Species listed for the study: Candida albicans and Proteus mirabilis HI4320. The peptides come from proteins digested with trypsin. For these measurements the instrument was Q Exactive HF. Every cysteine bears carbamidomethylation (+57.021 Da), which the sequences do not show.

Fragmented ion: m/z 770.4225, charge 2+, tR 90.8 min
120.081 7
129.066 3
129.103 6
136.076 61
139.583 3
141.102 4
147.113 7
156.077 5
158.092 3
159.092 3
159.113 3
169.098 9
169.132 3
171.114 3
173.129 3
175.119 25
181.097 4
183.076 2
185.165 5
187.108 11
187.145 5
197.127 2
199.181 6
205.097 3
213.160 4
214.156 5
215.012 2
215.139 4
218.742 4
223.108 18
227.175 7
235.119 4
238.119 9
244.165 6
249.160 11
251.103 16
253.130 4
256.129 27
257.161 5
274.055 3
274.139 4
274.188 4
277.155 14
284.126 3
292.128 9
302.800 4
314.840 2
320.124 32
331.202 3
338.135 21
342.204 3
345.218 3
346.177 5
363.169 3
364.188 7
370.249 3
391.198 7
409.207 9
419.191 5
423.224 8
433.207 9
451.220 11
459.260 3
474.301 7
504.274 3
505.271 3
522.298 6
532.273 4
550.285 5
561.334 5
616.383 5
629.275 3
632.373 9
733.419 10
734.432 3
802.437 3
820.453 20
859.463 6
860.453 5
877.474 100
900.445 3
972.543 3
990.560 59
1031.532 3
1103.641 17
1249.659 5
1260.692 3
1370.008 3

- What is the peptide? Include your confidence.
    VSSYLLGSTASSIVR - 0.99

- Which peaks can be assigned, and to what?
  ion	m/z
y1	175.119
y2	274.188
y4	474.301
y5	561.334
y6	632.373
y7	733.419
y8	820.453
y9	877.474
y10	990.560
y11	1103.641
b2	187.108
b3	274.139
b5	550.285
y1-17	158.092
y2-17	257.161
y3-17	370.249
y8-18	802.437
y9-18	859.463
y9-17	860.453
y10-18	972.543
b2-18	169.098
b3-18	256.129
b4-18	419.191
b5-18	532.273
a2	159.113
int(LG)	171.114
int(IV-28)	185.165
int(LL-28)	199.181
int(IV)	213.160
int(SY-28)	223.108
int(LL)	227.175
int(YL-28)	249.160
int(SY)	251.103
int(YL)	277.155
int(SSY-18)	320.124
int(SSY)	338.135
int(SYL-18)	346.177
int(SYL)	364.188
int(SSYL)	451.220
immonium Y	136.076